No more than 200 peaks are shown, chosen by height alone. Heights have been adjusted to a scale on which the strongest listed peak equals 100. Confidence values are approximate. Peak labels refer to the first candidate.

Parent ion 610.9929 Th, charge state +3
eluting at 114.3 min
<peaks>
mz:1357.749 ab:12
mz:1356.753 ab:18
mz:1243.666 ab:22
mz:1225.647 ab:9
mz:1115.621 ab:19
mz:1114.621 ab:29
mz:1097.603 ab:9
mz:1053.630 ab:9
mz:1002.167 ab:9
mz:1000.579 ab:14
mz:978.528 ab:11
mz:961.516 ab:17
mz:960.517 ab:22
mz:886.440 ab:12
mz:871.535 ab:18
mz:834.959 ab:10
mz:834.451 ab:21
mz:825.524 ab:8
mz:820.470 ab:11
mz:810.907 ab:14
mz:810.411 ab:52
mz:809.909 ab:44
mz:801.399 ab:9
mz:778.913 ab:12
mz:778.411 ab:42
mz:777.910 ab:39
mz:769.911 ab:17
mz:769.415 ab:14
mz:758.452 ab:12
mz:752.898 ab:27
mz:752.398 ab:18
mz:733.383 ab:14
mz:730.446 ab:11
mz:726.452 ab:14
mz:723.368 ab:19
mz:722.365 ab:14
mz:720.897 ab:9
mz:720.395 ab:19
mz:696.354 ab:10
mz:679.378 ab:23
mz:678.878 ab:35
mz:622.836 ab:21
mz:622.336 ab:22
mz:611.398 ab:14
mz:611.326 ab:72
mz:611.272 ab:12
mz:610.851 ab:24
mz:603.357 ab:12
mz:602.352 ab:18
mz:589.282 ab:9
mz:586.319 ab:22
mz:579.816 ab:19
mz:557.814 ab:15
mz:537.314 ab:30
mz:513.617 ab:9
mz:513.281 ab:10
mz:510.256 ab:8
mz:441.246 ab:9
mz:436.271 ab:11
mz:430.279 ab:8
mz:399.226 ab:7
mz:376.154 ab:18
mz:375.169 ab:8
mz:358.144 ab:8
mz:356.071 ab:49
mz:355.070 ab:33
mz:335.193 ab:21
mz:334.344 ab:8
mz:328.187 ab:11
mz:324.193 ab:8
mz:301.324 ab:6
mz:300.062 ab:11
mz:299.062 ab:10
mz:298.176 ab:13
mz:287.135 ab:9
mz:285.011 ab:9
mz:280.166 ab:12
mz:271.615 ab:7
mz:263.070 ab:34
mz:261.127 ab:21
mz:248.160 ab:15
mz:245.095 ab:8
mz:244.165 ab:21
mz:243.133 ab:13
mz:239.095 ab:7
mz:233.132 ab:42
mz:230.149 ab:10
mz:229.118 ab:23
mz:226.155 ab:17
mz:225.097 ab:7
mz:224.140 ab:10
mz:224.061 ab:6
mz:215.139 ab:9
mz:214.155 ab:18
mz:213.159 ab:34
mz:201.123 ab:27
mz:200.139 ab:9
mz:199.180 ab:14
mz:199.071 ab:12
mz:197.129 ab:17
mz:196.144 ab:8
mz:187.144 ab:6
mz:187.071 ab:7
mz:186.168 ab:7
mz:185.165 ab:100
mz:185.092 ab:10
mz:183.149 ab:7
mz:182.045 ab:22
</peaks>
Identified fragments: {"248.160": "y2+ +TK", "335.193": "y3+ +S", "602.352": "y6+ +PGI", "758.452": "y7+ +R", "871.535": "y8+ +I", "436.271": "y8++", "1000.579": "y9+ +E", "1114.621": "y10+ +N", "557.814": "y10++", "1243.666": "y11+ +E", "622.336": "y11++", "1356.753": "y12+ +L", "678.878": "y12++", "752.398": "y13++ +M(ox)", "809.909": "y14++ +D", "213.159": "b2+ +VL", "328.187": "b3+ +D", "230.149": "y2-H2O+", "1097.603": "y10-NH3+", "1225.647": "y11-H2O+", "720.395": "y13-CH4SO++", "777.910": "y14-CH4SO++", "801.399": "y14-NH3++", "185.165": "a2+", "376.154": "internal LDM(ox)", "513.281": "internal NEIR", "186.168": "a2+ iso1", "603.357": "y6+ iso1", "622.836": "y11++ iso1", "679.378": "y12++ iso1", "720.897": "y13-CH4SO++ iso1", "752.898": "y13++ iso1", "778.411": "y14-CH4SO++ iso1", "778.913": "y14-CH4SO++ iso2", "810.411": "y14++ iso1", "810.907": "y14++ iso2", "1115.621": "y10+ iso1", "1357.749": "y12+ iso1"}
Best hit: VLDM(ox)LENEIRPGISTK, 0.99
Calculated mass: 1829.9557 Da | Intensity explained: 44% | Backbone bonds with an ion: 11 of 15 | From protein: Methionine aminopeptidase (map, Q8KAJ2) | Position in protein: 23-38 | Organism: Chlorobaculum tepidum | Measured neutral mass: 1829.957 Da

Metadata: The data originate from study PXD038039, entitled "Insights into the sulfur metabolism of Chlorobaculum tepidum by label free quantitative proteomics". This one is from Chlorobaculum tepidum TLS. Enzyme: trypsin. The peptide ions were fragmented by HCD.